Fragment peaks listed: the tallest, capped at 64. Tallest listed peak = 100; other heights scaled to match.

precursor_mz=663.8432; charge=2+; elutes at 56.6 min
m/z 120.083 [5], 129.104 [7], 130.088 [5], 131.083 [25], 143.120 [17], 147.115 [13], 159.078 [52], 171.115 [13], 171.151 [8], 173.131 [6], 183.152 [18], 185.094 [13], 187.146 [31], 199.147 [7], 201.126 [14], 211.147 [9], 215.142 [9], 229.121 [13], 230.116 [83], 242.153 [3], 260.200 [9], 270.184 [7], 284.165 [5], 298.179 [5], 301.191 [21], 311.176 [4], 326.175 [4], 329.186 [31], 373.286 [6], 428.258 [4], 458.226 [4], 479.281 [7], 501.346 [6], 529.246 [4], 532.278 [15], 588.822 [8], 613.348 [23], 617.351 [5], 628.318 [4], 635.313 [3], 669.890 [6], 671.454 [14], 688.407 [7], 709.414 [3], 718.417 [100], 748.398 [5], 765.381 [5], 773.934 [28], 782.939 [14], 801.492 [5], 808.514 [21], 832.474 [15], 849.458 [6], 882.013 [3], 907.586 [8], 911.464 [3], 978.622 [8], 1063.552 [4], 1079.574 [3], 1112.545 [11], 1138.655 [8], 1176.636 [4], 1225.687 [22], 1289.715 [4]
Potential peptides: {"TLSNYLEEVMK": 0.85, "anything else": 0.15}
Mods: none; Elemental formula: C58H95N13O20S; Theoretical neutral mass: 1325.6537 Da; Error: +13.7 ppm; Matched intensity: 11%; Backbone bonds with an ion: 5 of 10; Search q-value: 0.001; Specificity: one end was not made by the enzyme
Assigned peaks:
187.15: a2
147.12: y1
1112.55: y9
215.14: b2
129.10: y1-18
130.09: y1-17
284.17: b3-18
748.40: y6
635.31: y5
911.46: y7

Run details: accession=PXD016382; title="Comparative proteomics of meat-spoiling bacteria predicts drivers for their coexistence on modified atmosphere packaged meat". Recorded for this sample: material: bacterial cells; medium: meat simulation medium; time: exponential growth phase. Digestion was done with trypsin. Setup: Q Exactive HF-X, HCD.